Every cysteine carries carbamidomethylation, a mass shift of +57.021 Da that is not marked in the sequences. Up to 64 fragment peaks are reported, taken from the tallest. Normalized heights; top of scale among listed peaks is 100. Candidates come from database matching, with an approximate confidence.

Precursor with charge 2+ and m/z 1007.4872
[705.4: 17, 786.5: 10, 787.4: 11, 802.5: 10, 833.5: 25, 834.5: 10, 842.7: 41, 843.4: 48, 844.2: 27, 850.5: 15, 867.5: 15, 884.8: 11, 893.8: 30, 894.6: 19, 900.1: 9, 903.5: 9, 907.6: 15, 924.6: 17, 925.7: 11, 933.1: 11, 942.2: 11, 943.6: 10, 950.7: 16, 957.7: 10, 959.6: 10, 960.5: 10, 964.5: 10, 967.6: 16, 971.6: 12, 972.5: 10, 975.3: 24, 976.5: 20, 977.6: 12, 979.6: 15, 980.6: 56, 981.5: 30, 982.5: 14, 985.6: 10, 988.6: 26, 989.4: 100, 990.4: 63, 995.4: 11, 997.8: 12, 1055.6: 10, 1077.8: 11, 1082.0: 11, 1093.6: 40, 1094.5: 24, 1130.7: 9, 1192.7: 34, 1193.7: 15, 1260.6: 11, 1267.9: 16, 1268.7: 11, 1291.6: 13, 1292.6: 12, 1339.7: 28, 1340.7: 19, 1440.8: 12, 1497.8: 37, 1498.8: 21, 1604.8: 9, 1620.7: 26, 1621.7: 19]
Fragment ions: 705.4 y5+ | 833.5 y6+ | 834.5 y6+ isotope | 842.7 y14++ | 900.1 y15++ | 903.5 b9-H2O+ | 950.7 y16++ | 980.6 y7+ | 981.5 y7+ isotope | 1093.6 y8+ | 1094.5 y8+ isotope | 1192.7 y9+ | 1193.7 y9+ isotope | 1291.6 b12-H2O+ | 1292.6 b12-H2O+ isotope | 1339.7 y10+ | 1340.7 y10+ isotope | 1440.8 y11+ | 1497.8 y12+ | 1498.8 y12+ isotope
First choice: NTDSVGTFVLFQETYHR
Probability correct: 0.99
Chemical formula: C90H132N24O29
Precursor error: +0.3 ppm
Bonds covered: 11 of 16
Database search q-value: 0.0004
Source protein: Fe-hydrogenase assembly protein (HydG, Q6PSL4)
Location: 273-289
Protein's organism: Chlamydomonas reinhardtii
Observed mass: 2012.960 Da
Order taken from the database: S4-V5, E13-R17

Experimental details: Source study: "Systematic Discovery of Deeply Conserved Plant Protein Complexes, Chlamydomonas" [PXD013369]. Sample: Chlamydomonas reinhardtii. Digested with trypsin. Peptides were fragmented with CID. MS2 resolution: low (0.5 m/z tolerance).